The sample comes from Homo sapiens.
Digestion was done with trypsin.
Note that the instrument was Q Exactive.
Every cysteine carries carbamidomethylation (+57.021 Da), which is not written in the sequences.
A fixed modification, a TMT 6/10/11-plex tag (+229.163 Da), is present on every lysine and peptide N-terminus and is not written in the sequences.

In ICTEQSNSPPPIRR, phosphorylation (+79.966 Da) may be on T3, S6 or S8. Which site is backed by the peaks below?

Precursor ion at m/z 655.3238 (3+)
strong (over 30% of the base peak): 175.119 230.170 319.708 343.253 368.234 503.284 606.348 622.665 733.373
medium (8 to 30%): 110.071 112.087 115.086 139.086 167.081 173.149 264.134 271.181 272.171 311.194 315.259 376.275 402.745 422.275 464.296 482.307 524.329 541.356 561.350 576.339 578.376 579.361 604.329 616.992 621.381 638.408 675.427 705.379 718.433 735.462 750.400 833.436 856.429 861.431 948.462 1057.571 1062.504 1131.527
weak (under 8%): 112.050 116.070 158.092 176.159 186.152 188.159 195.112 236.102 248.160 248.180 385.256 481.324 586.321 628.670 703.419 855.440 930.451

The modified residue is S8: ICTEQSNS[+79.9663]PPPIRR. The ions b6 at 948.462 and b7 at 1062.504 fit S8 and not S6. b3 at 604.329, b4 at 733.373 and b5 at 861.431 can be matched with the modification on S8, but not with it on T3.

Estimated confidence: 0.99
Peak labels: {"175.119": "y1", "541.356": "y4", "271.181": "y4^2+", "638.408": "y5", "319.708": "y5^2+", "735.462": "y6", "368.234": "y6^2+", "343.253": "b1", "503.284": "b2", "604.329": "b3", "733.373": "b4", "861.431": "b5", "948.462": "b6", "1062.504": "b7", "158.092": "y1-NH3", "524.329": "y4-NH3", "621.381": "y5-NH3", "311.194": "y5-NH3^2+", "718.433": "y6-NH3", "402.745": "y7-H3PO4^2+", "586.321": "b3-H2O", "930.451": "b6-H2O", "1131.527": "b8-H3PO4", "315.259": "a1", "576.339": "a3", "705.379": "a4", "833.436": "a5", "622.665": "parent-H3PO4^3+", "195.112": "internal-PP", "464.296": "internal-PPIR", "561.350": "internal-PPPIR", "112.087": "R-NH3 immonium", "230.170": "tag ion"}